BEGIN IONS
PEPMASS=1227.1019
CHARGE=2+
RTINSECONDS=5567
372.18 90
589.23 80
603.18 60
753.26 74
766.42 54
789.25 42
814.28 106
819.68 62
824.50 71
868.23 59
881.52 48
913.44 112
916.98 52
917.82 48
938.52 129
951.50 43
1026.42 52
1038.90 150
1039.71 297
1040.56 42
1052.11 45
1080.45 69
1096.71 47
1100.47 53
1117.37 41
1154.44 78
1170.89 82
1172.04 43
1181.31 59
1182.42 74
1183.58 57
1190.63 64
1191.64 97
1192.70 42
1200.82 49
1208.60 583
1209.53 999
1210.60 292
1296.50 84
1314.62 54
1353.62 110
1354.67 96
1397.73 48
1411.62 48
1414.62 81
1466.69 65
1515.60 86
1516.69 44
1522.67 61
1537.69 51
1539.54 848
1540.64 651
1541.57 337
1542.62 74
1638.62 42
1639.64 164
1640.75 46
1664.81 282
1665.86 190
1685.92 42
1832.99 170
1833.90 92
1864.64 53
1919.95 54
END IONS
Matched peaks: 372.18 y3+, 824.50 y8+, 881.52 y9+, 938.52 y10+, 1353.62 y13+, 1466.69 y14+, 1664.81 y16+, 1832.99 y18+, 916.98 y18++, 1919.95 y19+, 789.25 b8+, 1100.47 b11+, 1414.62 b13+, 1515.60 b14+, 1208.60 y12-NH3+, 951.50 y19-H2O++, 603.18 b6-H2O+, 1397.73 b13-NH3+, 1039.71 y21++ or y11+, 1354.67 y13+ 13C, 1516.69 b14+ 13C, 1665.86 y16+ 13C, 1833.90 y18+ 13C
Best match: (+57.02)-C(+57.02)SATGSPAPTLQWTGGPGGQIPQK [doubtful]
Observed mass: 2452.189 Da

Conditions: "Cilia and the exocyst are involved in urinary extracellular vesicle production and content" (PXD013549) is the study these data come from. The sample derives from Canis lupus familiaris. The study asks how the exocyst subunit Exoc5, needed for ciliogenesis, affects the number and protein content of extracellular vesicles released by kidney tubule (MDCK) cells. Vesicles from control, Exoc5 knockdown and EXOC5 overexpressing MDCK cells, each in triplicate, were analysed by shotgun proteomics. Conditions of this sample: strain: MDCK; material: extracellular vesicles from conditioned medium; medium: MEM with 5% exosome-depleted FBS; extract: ultracentrifugation pellet, tryptic digest. The digesting enzyme was trypsin. Instrument | LTQ Orbitrap Elite. MS2 resolution: low (0.5 m/z tolerance).